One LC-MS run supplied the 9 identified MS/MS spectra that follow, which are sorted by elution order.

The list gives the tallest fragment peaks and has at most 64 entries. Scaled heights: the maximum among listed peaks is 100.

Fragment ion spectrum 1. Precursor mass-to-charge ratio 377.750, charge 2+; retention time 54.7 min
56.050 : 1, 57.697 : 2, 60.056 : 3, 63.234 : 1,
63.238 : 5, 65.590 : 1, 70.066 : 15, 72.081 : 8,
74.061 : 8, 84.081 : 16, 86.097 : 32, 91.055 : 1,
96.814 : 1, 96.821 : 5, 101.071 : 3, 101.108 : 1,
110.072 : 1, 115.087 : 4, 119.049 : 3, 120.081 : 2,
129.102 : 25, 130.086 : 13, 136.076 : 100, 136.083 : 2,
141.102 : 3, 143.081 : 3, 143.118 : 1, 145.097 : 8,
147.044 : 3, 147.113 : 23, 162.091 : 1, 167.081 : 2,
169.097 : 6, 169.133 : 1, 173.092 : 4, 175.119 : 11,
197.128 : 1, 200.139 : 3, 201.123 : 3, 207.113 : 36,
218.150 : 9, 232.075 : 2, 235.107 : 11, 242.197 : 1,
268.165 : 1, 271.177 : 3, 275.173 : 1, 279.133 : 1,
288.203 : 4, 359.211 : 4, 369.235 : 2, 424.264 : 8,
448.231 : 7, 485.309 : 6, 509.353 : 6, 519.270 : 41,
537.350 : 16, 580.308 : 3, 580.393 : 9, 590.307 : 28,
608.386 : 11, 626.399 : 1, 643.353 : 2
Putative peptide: RLPGLAK
Probability correct: 98%
PTMs: none | Elemental formula: C34H63N11O8 | Explained intensity: 37% | Bonds covered: 4 of 6
Annotated peaks: 86.10 is immonium L/I, 129.10 is y1-H2O, 147.11 is y1, 84.08 is immonium K-NH3, 537.35 is b5, 70.07 is immonium P, 130.09 is y1-NH3, 608.39 is b6, 218.15 is y2, 580.39 is a6, 424.26 is b4, 509.35 is a5, 485.31 is y5, 201.12 is y2-NH3, 200.14 is y2-H2O, 369.24 is precursor-NH3++, 242.20 is a2, 268.17 is internal-LPG, 101.11 is immonium K

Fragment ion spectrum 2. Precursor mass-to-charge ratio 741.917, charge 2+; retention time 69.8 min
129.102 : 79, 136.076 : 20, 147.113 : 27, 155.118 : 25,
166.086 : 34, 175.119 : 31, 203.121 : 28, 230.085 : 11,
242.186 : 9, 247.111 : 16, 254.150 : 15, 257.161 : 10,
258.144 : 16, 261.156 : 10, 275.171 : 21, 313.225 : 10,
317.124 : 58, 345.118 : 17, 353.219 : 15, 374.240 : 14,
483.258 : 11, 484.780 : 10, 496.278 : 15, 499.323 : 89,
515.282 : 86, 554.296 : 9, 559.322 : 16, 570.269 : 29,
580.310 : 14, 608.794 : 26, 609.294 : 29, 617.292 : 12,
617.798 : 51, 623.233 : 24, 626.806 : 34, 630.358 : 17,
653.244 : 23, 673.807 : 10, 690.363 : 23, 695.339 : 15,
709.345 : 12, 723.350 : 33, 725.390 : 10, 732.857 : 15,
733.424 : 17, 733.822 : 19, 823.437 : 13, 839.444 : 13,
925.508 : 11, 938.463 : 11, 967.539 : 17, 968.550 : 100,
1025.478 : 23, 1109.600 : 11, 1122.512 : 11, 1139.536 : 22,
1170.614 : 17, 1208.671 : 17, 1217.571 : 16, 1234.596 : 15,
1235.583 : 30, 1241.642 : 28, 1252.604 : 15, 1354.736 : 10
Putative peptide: KLASDPQLAGQVQK
Probability correct: 99%
PTMs: none | Elemental formula: C64H111N19O21 | Explained intensity: 33% | Bonds covered: 9 of 13
Annotated peaks: 968.55 is y9, 515.28 is b5, 129.10 is y1-H2O, 1241.64 is y12, 147.11 is y1, 275.17 is y2, 630.36 is y6, 1170.61 is y11, 1208.67 is b12, 559.32 is y5, 258.14 is y2-NH3, 374.24 is y3, 1109.60 is b11, 313.23 is b3, 484.78 is y9++, 257.16 is y2-H2O, 1354.74 is y13, 242.19 is b2

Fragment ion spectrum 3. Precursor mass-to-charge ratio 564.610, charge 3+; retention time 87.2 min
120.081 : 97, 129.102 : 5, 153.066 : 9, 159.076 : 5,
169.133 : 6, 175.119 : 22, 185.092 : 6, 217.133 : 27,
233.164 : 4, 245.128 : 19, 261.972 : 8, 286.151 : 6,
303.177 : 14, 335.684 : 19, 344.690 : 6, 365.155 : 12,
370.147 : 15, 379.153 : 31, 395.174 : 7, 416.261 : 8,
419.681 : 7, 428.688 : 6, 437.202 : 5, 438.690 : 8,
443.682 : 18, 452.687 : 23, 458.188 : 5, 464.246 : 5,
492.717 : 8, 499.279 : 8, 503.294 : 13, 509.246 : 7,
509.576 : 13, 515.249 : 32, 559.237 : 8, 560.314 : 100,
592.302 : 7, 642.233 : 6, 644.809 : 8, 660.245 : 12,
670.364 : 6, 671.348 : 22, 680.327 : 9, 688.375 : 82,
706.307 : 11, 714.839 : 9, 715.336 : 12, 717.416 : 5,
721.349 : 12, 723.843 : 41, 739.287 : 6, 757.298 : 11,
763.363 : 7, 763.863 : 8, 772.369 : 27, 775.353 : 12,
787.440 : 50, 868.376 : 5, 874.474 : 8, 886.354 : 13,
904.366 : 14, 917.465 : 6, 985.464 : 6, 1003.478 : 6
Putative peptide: RGWVM[Oxidation]EPVEQTTSR
Probability correct: 90%
PTMs: oxidation on M5 | Elemental formula: C71H114N22O24S | Explained intensity: 12% | Bonds covered: 6 of 13
Annotated peaks: 515.25 is y9-NH3++, 175.12 is y1, 245.13 is y2-NH3, 721.35 is y6, 775.35 is b6, 499.28 is b4, 592.30 is y5, 917.47 is y8, 464.25 is y4

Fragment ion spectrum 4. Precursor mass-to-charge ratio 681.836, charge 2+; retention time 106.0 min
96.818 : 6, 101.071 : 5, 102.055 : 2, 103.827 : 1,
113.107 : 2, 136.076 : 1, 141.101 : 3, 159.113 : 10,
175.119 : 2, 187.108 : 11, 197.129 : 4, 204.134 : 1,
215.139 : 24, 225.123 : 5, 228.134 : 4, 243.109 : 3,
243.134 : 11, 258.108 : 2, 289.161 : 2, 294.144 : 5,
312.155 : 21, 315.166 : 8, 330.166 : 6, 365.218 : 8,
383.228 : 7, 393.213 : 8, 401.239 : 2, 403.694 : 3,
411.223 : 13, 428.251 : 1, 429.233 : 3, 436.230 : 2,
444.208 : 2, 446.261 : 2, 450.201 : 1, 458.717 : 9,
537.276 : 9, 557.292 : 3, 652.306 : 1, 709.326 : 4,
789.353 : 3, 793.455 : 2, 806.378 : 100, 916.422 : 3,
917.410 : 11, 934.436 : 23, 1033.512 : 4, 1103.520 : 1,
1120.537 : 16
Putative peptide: EISVQPGDTFNR
Probability correct: 99%
PTMs: none | Elemental formula: C58H91N17O21 | Explained intensity: 85% | Bonds covered: 10 of 11
Annotated peaks: 806.38 is y7, 215.14 is a2, 934.44 is y8, 312.16 is b3-H2O, 1120.54 is y10, 411.22 is b4-H2O, 917.41 is y8-NH3, 243.13 is b2, 187.11 is internal-SV, 159.11 is internal-SV-CO, 537.28 is y4, 458.72 is y8-H2O++, 315.17 is internal-SVQ, 330.17 is b3, 101.07 is immonium Q, 225.12 is b2-H2O, 709.33 is y6, 228.13 is internal-VQ, 1033.51 is y9, 916.42 is y8-H2O, 429.23 is b4, 403.69 is y7++, 557.29 is b5, 789.35 is y7-NH3, 175.12 is y1, 436.23 is y3, 102.06 is a1, 289.16 is y2, 401.24 is a4, 1103.52 is y10-NH3, 652.31 is y5, 428.25 is internal-ISVQ

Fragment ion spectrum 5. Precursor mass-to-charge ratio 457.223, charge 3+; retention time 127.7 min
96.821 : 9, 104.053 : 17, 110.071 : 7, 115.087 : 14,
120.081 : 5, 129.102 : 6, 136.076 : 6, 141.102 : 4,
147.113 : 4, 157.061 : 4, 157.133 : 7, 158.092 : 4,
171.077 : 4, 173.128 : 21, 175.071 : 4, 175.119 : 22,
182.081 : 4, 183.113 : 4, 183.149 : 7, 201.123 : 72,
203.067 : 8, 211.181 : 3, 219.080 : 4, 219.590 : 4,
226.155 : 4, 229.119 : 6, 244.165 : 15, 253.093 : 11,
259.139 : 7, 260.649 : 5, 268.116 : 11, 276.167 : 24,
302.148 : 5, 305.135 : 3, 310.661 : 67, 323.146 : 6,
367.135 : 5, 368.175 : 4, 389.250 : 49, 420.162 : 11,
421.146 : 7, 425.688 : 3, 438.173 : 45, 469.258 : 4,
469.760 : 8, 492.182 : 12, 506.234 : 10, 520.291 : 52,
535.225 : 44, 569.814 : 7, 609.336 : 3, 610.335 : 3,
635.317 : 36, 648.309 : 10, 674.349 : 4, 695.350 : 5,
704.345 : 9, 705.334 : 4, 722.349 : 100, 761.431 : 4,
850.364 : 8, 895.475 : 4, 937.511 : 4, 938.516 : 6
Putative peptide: ANHDPISDMLTR
Probability correct: 99%
PTMs: none | Elemental formula: C56H92N18O20S | Explained intensity: 71% | Bonds covered: 9 of 11
Annotated peaks: 722.35 is y6, 201.12 is internal-IS, 520.29 is y4, 389.25 is y3, 438.17 is b4, 535.23 is b5, 635.32 is y5, 276.17 is y2, 175.12 is y1, 173.13 is internal-IS-CO, 104.05 is immonium M, 420.16 is b4-H2O, 268.12 is b5++, 253.09 is internal-HD, 648.31 is b6, 704.35 is y6-H2O, 850.36 is b8, 203.07 is internal-SD, 421.15 is b4-NH3, 110.07 is immonium H, 259.14 is y2-NH3, 323.15 is b3, 260.65 is y4++, 367.14 is internal-NHD, 219.59 is b4++, 183.11 is internal-IS-H2O, 158.09 is a2, 175.07 is internal-SD-CO, 368.18 is b7++, 425.69 is b8++, 305.14 is b3-H2O

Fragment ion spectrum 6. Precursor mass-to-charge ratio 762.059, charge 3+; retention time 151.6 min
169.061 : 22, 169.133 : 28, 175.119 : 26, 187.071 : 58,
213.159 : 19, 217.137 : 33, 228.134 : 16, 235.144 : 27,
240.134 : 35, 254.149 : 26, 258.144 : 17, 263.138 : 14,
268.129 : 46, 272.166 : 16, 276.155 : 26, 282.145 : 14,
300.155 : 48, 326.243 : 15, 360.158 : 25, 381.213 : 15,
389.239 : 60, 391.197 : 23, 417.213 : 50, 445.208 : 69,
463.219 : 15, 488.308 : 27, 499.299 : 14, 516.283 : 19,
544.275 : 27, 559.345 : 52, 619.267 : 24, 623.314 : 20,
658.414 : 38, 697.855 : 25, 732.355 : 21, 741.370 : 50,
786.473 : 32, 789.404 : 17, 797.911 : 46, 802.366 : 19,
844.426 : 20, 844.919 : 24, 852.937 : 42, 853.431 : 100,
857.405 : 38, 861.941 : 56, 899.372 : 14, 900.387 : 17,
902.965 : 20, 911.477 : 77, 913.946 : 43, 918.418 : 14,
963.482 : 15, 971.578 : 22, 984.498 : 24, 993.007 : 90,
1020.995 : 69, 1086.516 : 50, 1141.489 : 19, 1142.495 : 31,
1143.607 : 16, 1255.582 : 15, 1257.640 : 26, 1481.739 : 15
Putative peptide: EGIYVQLSHNGDGQQVAVLEK
Probability correct: 99%
PTMs: none | Elemental formula: C99H158N28O34 | Explained intensity: 59% | Bonds covered: 15 of 20
Annotated peaks: 853.43 is y16-NH3++, 993.01 is y18++, 911.48 is y17++, 445.21 is b4-H2O, 389.24 is y3, 187.07 is b2, 861.94 is y16++, 559.35 is y5, 741.37 is y14++, 300.16 is b3, 797.91 is y15++, 852.94 is y16-H2O++, 658.41 is y6, 786.47 is y7, 235.14 is internal-YV-CO, 488.31 is y4, 544.28 is b5-H2O, 276.16 is y2, 1257.64 is y12, 697.86 is y13++, 984.50 is y18-NH3++, 391.20 is internal-YVQ, 169.06 is b2-H2O, 902.97 is y17-NH3++, 213.16 is internal-VL, 789.40 is y15-NH3++, 258.14 is y2-H2O, 1143.61 is y11, 228.13 is internal-VQ, 463.22 is b4, 1481.74 is y14, 282.15 is b3-H2O, 263.14 is internal-YV

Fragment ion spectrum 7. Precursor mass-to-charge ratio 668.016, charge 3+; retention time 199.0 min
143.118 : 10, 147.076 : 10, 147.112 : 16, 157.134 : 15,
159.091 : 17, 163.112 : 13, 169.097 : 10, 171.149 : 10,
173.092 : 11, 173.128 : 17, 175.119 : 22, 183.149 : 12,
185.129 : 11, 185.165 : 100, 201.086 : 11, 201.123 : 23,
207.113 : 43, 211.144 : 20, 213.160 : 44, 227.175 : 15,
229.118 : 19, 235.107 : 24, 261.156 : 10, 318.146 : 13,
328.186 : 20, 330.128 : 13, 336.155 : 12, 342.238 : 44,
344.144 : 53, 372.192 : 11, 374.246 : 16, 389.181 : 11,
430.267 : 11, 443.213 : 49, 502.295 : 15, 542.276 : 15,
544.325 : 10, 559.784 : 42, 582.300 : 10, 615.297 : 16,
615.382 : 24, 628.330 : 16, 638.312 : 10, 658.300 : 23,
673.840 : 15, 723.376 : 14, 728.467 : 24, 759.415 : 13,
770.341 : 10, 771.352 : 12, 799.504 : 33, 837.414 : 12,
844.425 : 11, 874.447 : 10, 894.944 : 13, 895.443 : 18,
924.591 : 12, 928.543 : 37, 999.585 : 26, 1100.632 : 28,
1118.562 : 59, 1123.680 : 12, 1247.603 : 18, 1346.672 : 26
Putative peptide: LVDDLVVEPFDHTFLNK at M+1
Probability correct: 90%
PTMs: none | Elemental formula: C93H141N21O28 | Explained intensity: 41% | Bonds covered: 11 of 16
Annotated peaks: 185.17 is a2, 1118.56 is y9, 344.14 is internal-DDL, 443.21 is b4, 213.16 is b2, 559.78 is y9++, 1346.67 is y11, 328.19 is b3, 895.44 is y15++ iso1, 1247.60 is y10, 615.30 is y10-H2O++, 147.11 is y1, 673.84 is y11++, 723.38 is y12++, 894.94 is y15++, 759.42 is y6, 330.13 is internal-VDD, 261.16 is y2, 874.45 is y7

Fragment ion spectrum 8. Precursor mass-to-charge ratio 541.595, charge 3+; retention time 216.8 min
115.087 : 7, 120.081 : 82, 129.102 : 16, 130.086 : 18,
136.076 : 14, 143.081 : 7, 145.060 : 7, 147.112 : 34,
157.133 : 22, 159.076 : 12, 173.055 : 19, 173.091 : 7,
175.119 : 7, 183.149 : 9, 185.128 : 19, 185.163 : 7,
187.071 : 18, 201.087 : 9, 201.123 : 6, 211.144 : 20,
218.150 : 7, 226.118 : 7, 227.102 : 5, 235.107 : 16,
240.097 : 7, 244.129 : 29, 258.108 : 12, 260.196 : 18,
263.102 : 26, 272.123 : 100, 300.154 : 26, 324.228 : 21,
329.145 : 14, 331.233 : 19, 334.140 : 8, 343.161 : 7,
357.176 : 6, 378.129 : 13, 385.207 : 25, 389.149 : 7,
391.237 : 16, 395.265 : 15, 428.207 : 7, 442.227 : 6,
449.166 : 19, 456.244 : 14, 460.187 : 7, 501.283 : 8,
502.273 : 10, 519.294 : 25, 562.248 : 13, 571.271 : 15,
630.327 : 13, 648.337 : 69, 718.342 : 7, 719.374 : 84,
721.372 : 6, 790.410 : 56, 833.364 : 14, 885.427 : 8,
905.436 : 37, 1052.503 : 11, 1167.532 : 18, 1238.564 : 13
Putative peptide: DGVIADFDAAEQMLK
Probability correct: 99%
PTMs: none | Elemental formula: C70H111N17O25S | Explained intensity: 84% | Bonds covered: 13 of 14
Annotated peaks: 272.12 is b3, 719.37 is y6, 120.08 is immonium F, 648.34 is y5, 790.41 is y7, 905.44 is y8, 147.11 is y1, 244.13 is a3, 263.10 is internal-DF, 300.15 is internal-IAD, 519.29 is y4, 385.21 is b4, 157.13 is internal-IA-CO, 173.06 is b2, 185.13 is internal-IA, 449.17 is internal-ADFD, 130.09 is y1-NH3, 187.07 is internal-AD, 260.20 is y2, 1167.53 is y10, 129.10 is y1-H2O, 235.11 is internal-DF-CO, 391.24 is y3, 571.27 is b6, 456.24 is b5, 329.15 is internal-AEQ, 833.36 is b8, 378.13 is internal-DFD, 1238.56 is y11, 630.33 is y5-H2O, 159.08 is internal-AD-CO, 258.11 is internal-EQ, 1052.50 is y9, 502.27 is y4-NH3, 201.09 is internal-AE, 334.14 is internal-ADF, 501.28 is y4-H2O, 460.19 is internal-AEQM, 143.08 is internal-AA, 389.15 is internal-EQM, 145.06 is a2, 718.34 is b7, 240.10 is internal-EQ-H2O, 115.09 is internal-AA-CO, 173.09 is internal-AE-CO

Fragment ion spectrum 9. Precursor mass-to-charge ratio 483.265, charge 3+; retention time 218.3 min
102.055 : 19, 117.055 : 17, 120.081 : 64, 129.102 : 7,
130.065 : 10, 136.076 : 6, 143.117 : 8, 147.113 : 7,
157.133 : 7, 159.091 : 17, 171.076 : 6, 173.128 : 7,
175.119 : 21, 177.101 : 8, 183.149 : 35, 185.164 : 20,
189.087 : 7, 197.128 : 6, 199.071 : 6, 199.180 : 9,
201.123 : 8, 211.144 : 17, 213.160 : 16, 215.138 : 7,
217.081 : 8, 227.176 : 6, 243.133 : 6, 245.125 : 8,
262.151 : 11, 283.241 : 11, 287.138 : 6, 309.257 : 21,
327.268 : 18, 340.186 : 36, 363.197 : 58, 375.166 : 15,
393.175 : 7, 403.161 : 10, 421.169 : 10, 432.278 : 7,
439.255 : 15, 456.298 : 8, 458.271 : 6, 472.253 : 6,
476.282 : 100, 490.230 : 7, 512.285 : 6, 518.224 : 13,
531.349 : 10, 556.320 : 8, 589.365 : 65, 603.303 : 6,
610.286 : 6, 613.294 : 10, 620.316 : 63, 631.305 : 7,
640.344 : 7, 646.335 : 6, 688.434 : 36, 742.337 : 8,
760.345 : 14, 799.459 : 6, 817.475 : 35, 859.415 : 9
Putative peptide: ESGFPIEVLLTSR
Probability correct: 99%
PTMs: none | Elemental formula: C65H106N16O21 | Explained intensity: 70% | Bonds covered: 10 of 12
Annotated peaks: 476.28 is y4, 589.37 is y5, 120.08 is immonium F, 363.20 is y3, 688.43 is y6, 340.19 is internal-PIE, 183.15 is internal-PI-CO, 817.48 is y7, 175.12 is y1, 185.16 is internal-VL-CO, 102.06 is a1, 211.14 is internal-PI, 213.16 is internal-VL, 439.26 is internal-PIEV, 760.35 is b7, 518.22 is b5, 262.15 is y2, 403.16 is b4-H2O, 421.17 is b4, 613.29 is b6-H2O, 199.18 is internal-LL-CO, 859.42 is b8, 742.34 is b7-H2O, 217.08 is b2, 245.13 is y2-NH3, 189.09 is a2, 393.18 is a4, 215.14 is internal-LT, 490.23 is a5, 631.31 is b6, 227.18 is internal-LL, 458.27 is y4-H2O, 799.46 is y7-H2O, 243.13 is internal-IE, 197.13 is internal-LT-H2O, 199.07 is b2-H2O

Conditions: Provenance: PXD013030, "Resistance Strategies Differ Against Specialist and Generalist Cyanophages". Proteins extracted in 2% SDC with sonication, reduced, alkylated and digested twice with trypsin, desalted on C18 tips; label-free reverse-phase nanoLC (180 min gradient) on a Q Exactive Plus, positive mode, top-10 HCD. Digestion: trypsin. The fragments were produced by HCD.